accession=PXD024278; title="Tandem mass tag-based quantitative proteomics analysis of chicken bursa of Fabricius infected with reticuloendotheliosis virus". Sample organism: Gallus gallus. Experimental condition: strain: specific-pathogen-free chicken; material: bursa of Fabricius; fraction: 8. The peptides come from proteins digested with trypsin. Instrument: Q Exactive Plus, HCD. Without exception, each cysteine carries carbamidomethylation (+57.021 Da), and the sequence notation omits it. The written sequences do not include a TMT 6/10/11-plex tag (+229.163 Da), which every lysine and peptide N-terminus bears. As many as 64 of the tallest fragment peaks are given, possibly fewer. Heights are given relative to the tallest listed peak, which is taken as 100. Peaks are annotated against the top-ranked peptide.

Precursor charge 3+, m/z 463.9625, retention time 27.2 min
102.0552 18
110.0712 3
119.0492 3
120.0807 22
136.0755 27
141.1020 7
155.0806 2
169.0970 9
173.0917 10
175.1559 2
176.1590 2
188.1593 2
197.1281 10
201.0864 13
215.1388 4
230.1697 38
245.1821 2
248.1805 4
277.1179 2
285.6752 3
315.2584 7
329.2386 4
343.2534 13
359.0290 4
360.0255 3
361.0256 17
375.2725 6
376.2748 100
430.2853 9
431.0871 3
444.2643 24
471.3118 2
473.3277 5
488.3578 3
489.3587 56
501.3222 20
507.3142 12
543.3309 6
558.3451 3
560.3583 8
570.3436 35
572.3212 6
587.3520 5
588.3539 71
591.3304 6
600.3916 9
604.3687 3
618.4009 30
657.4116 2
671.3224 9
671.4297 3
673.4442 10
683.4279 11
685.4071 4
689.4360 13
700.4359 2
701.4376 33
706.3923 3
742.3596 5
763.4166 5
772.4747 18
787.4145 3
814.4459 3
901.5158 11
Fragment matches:
376.27 y1
588.35 b4
489.36 y2
230.17 cleaved tag
570.34 b4-18
701.44 b5
618.40 y3
501.32 b3
772.47 b6
102.06 imm E
689.44 y4
343.25 b1
201.09 internal AE
683.43 b5-18
901.52 b7
673.44 a5
173.09 internal AE-28
430.29 b2
600.39 y3-18
560.36 a4
315.26 a1
473.33 a3
671.43 y4-18
245.18 y2^2
Candidate peptides:
* ISASLAELK, 99%
Formula: C57[13C]8H114N12[15N]2O18
Monoisotopic mass: 1388.8645 Da
Precursor mass error: +0.9 ppm
Bond coverage: 8 of 8
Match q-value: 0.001
Taxon: Gallus gallus
Observed mass: 1388.866 Da
Order taken from the database: none